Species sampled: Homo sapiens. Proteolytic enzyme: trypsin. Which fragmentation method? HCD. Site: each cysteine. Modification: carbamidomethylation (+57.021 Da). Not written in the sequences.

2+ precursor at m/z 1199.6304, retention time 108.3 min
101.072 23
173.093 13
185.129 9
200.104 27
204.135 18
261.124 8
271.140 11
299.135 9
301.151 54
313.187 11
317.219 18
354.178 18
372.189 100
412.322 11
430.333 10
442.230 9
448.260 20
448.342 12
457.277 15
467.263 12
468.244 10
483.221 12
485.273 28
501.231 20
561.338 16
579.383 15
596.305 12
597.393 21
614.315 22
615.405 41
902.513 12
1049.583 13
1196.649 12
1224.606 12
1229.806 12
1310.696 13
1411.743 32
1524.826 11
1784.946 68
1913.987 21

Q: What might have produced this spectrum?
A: TAQAIEPYITNFFNQVLMLGK (prob. 0.99)

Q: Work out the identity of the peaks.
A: y2+ at 204.135, y3+ at 317.219, y4+ at 448.260, y8+ at 902.513, y9+ at 1049.583, y10+ at 1196.649, y11+ at 1310.696, y12+ at 1411.743, y13+ at 1524.826, y15+ at 1784.946, y16+ at 1913.987, b2+ at 173.093, b3+ at 301.151, b4+ at 372.189, b5+ at 485.273, b6+ at 614.315, b4-H2O+ at 354.178, b5-H2O+ at 467.263, b5-NH3+ at 468.244, b6-H2O+ at 596.305, a5+ at 457.277, internal-AI at 185.129, internal-AQ at 200.104, internal-PY at 261.124, internal-AQA at 271.140, internal-QAI at 313.187, internal-QAIE at 442.230, Imm-Q at 101.072

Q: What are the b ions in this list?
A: b2, b3, b4, b5 and b6.